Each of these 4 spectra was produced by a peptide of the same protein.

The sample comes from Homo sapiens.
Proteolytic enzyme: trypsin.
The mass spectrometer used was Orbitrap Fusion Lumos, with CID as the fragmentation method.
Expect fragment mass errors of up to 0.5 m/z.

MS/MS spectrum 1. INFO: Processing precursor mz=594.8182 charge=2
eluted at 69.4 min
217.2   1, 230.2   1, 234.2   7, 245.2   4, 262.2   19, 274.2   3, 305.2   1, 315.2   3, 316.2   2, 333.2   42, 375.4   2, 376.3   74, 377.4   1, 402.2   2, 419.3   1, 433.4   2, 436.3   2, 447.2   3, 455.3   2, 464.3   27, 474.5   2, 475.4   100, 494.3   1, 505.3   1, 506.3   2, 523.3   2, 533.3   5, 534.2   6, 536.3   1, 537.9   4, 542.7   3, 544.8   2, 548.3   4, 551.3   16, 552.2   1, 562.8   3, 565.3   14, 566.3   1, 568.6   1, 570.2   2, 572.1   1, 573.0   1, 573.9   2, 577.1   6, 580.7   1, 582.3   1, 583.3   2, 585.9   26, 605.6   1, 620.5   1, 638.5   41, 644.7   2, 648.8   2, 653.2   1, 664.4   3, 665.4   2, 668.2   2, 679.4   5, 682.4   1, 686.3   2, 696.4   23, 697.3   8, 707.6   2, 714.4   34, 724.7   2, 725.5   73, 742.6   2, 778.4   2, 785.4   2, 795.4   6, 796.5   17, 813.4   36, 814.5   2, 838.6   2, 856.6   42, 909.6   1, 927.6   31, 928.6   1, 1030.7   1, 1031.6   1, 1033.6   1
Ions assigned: a2 (234.2); b2-17 (245.2); b2 (262.2); b3-18 (315.2); b3 (333.2); y1 (376.3); y1 isotope (377.4); a4 (436.3); b4-17 (447.2); b4 (464.3); y2 (475.4); b5-18 (533.3); b5-17 (534.2); y7^2 (537.9); b5 (551.3); b5 isotope (552.2); precursor-18^2 (585.9); y3 (638.5); a6 (686.3); b6-18 (696.4); y4-18 (707.6); b6 (714.4); y4 (725.5); a7 (785.4); b7-18 (795.4); b7-17 (796.5); b7 (813.4); b7 isotope (814.5); y5 (856.6); y6 (927.6); y6 isotope (928.6)
Proposed sequence: NFAMSYVK[TMT6plex], confident, 99%

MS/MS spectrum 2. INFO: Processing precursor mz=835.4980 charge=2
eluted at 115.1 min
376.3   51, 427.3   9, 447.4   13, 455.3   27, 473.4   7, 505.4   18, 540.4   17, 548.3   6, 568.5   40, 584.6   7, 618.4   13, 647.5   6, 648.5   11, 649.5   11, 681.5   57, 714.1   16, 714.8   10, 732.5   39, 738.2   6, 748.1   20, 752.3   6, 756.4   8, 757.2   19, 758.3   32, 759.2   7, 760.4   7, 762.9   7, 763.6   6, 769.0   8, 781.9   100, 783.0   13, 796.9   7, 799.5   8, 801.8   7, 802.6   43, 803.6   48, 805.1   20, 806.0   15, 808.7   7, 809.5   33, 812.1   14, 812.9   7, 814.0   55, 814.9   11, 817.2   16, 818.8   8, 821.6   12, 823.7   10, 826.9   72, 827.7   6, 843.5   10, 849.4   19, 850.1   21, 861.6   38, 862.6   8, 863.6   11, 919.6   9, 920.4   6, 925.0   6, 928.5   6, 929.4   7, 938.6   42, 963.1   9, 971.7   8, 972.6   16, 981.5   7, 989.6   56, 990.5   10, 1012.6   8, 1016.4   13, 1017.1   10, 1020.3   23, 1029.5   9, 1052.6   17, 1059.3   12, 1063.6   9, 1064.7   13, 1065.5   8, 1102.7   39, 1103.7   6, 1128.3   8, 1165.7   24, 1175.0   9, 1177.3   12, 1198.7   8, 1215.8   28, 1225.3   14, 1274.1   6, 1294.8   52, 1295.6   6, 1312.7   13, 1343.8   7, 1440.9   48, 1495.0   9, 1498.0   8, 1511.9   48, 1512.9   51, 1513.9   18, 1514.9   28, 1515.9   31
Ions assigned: y1 (376.3); a2 (427.3); b2 (455.3); y2 (505.4); a3 (540.4); b3 (568.5); y3 (618.4); b4 (681.5); y4 (732.5); b5 (809.5); precursor-18^2 (826.9); y5 (861.6); y5 isotope (862.6); b6 (938.6); y6-18 (971.7); y6 (989.6); y6 isotope (990.5); b7 (1052.6); y7 (1102.7); y7 isotope (1103.7); b8 (1165.7); y8-17 (1198.7); y8 (1215.8); b9 (1294.8); b9 isotope (1295.6); y9 (1343.8)
Proposed sequence: [TMT6plex]-PQLLQENLEK[TMT6plex], confident, 99%

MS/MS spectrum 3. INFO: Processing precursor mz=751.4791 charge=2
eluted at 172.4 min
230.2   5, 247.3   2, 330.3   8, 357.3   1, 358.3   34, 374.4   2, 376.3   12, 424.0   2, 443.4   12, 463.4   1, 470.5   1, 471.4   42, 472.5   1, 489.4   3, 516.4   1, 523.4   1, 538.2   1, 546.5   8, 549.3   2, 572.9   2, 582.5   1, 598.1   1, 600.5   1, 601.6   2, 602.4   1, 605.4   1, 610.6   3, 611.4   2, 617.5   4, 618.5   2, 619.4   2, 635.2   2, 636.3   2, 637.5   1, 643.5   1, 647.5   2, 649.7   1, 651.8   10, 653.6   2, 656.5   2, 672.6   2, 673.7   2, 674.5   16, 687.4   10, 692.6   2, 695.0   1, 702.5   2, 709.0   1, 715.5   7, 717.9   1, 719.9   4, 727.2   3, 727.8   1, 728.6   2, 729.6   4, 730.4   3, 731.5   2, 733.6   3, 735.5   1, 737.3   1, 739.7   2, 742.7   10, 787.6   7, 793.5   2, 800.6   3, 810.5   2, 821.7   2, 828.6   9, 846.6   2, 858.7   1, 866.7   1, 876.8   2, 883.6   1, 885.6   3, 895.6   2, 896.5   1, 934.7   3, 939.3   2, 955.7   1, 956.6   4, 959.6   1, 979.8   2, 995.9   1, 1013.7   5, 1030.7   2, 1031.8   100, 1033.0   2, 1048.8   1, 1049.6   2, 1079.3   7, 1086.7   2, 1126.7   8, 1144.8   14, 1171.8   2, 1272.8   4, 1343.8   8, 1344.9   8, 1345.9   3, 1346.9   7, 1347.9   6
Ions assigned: a1 (330.3); b1 (358.3); y1 (376.3); a2 (443.4); b2 (471.4); y2 (489.4); y3 (546.5); y9^2 (572.9); y4 (617.5); y4 isotope (618.5); y5 (674.5); a4 (687.4); b4 (715.5); precursor-18^2 (742.7); y6 (787.6); a5 (800.6); b5 (828.6); b6 (885.6); y7 (934.7); b7 (956.6); b8 (1013.7); y8 (1031.8); y8 isotope (1033.0); b9 (1126.7); y9 (1144.8)
Proposed sequence: [TMT6plex]-QIPFLGAGIK[TMT6plex], confident, 99%

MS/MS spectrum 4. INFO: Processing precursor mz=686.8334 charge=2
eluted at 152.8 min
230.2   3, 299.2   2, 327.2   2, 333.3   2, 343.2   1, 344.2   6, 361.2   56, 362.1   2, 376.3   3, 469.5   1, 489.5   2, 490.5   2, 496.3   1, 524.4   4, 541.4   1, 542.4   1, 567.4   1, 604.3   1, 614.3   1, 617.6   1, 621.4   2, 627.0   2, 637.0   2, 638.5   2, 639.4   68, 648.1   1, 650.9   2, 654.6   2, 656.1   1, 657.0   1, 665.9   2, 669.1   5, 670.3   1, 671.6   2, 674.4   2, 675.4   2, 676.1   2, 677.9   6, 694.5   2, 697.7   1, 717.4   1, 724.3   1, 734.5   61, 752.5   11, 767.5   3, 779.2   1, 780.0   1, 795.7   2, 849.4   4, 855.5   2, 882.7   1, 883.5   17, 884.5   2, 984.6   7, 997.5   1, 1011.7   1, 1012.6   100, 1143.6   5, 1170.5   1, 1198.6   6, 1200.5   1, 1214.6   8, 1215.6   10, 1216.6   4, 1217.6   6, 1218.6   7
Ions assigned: a1 (333.3); y2-17 (344.2); y2 (361.2); y2 isotope (362.1); b2 (524.4); b3 (639.4); precursor-18^2 (677.9); y5 (734.5); b4 (752.5); y6 (849.4); b5 (883.5); b5 isotope (884.5); a6 (984.6); y7 (1012.6); b7 (1198.6)
Proposed sequence: [TMT6plex]-MYDLMEWR, confident, 99%

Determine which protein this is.
Dedicator of cytokinesis protein 2 (DOCK2, Q92608).